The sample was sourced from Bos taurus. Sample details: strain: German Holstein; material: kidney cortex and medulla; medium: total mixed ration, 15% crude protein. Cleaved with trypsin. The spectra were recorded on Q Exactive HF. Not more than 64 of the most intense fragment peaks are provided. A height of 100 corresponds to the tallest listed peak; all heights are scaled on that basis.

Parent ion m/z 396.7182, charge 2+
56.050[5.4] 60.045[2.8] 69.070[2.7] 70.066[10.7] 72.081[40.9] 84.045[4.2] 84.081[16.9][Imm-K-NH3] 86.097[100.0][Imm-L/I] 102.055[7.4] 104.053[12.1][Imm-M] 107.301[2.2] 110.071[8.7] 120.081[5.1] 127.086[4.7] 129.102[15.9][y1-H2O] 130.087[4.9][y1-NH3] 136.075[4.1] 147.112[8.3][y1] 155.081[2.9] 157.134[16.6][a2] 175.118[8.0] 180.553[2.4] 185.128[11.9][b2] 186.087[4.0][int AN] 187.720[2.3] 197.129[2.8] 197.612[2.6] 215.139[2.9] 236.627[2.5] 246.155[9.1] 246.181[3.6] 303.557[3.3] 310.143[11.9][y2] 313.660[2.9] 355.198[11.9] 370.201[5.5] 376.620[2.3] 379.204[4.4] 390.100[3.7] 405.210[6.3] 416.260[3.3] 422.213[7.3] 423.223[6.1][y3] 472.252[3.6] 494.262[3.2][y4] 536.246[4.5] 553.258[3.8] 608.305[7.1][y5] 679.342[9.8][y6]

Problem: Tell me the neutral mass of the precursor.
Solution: With 1.00728 as the proton mass, (m/z − 1.00728) × 2 = 791.422 Da.

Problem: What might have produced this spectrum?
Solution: IANAIM(+31.99)K (90%)

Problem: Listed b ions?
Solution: b2.